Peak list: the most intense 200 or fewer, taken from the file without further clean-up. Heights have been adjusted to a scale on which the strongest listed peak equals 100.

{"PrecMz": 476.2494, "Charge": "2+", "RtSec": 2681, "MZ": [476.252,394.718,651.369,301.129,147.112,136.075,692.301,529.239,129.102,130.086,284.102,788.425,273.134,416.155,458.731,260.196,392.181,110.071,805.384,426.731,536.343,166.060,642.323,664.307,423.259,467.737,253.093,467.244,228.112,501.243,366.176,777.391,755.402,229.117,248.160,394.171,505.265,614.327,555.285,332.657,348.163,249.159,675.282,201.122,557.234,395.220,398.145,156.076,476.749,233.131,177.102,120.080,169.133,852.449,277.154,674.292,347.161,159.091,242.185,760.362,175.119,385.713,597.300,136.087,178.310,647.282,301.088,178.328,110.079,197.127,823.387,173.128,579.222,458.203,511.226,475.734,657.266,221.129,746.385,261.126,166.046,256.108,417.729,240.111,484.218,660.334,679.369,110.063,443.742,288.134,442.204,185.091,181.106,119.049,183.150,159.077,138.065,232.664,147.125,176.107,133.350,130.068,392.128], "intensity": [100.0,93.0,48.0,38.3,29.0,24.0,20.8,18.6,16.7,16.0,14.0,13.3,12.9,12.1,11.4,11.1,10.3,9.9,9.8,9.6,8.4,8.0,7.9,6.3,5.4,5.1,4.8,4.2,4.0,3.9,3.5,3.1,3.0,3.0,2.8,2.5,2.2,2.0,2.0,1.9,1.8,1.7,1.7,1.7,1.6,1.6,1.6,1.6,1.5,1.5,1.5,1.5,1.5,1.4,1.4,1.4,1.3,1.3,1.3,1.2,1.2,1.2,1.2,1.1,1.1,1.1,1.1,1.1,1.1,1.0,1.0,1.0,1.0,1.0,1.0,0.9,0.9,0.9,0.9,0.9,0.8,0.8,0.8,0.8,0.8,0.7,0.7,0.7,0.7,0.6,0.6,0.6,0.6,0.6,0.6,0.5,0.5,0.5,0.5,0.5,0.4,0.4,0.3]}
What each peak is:
y1+ +K: 147.11
y2+ +L: 260.20
y3+ +Y: 423.26
y4+ +L: 536.34
y5+ +D: 651.37
y6+ +H: 788.43
y6++: 394.72
b2+ +YH: 301.13
b3+ +D: 416.16
b4+ +L: 529.24
b5+ +Y: 692.30
b6+ +L: 805.38
y1-H2O+: 129.10
y1-NH3+: 130.09
y2-H2O+: 242.19
y6-H2O++: 385.71
b3-H2O+: 398.15
b4-H2O+: 511.23
b5-H2O+: 674.29
a2+: 273.13
a4+: 501.24
a5+: 664.31
a6+: 777.39
p-H2O++: 467.24
p-NH3++: 467.74
p++: 476.25
DL-CO internal: 201.12
DL internal: 229.12
LY-CO internal: 249.16
HD internal: 253.09
LY internal: 277.15
HDL internal: 366.18
DLY internal: 392.18
DLYL internal: 505.27
H immonium: 110.07
Y immonium: 136.08
y6++ isotope: 395.22
p++ isotope: 476.75
Best candidate: YHDLYLK
Conf.: confident, 99%
PTMs: none
Error: -2.0 ppm
Cleavages seen: 6 of 6
Neutral mass: 950.484 Da
Termini: one end was not made by the enzyme
Residues whose order the peaks leave open: none

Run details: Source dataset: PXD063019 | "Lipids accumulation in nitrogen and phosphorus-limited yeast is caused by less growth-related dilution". The study covers Yarrowia lipolytica and Rhodotorula toruloides. The sample: strain: IFO0880; material: cells; method: label-free data-dependent acquisition, Orbitrap Fusion Lumos. Proteins were digested with trypsin. Which fragmentation method? HCD.